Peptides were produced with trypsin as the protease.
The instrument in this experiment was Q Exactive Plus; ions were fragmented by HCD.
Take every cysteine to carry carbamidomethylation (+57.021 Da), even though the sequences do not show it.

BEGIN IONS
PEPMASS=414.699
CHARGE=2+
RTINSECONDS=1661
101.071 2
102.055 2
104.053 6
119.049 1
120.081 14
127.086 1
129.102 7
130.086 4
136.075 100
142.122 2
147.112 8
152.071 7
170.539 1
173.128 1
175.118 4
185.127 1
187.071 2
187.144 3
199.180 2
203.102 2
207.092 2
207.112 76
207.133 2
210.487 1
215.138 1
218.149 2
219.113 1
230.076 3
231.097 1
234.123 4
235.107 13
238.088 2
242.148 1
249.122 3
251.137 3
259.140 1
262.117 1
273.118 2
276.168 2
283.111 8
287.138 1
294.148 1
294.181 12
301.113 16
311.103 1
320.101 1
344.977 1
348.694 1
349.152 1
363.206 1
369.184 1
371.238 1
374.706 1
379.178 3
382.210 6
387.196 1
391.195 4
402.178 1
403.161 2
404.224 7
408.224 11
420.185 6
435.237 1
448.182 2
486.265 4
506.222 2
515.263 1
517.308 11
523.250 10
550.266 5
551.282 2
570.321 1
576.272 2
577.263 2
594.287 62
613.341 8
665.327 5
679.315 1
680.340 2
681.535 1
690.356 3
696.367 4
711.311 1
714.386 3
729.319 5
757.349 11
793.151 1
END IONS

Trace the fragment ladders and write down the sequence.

Neutral mass 827.383 Da (precursor m/z 414.699, 2+).

From a start of water plus a proton (19.018), the y ions read from the C-terminal end:
y1 147.112: +128.094 = K
y2 294.181: +147.069 = F
y3 408.224: +114.043 = N
y4 523.250: +115.026 = D
y5 594.287: +71.037 = A
y6 757.349: +163.062 = Y
Remaining mass between the last y ion and MH+: 71.04 = A

matched_peptide = AYADNFK; calculated_mass = 827.381 Da.

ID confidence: high, 99%
Marked peaks: 136.08 imm(Y), 207.11 a2, 594.29 y5, 301.11 internal-ADN, 120.08 imm(F), 235.11 b2, 294.18 y2, 408.22 y3, 757.35 y6, 523.25 y4, 147.11 y1, 129.10 y1-H2O, 130.09 y1-NH3, 234.12 internal-NF-CO, 391.20 y3-NH3, 379.18 y6++, 230.08 internal-DN, 276.17 y2-H2O, 403.16 b4-H2O, 187.07 internal-AD, 506.22 y4-NH3, 448.18 internal-ADNF, 577.26 y5-NH3, 576.27 y5-H2O, 262.12 internal-NF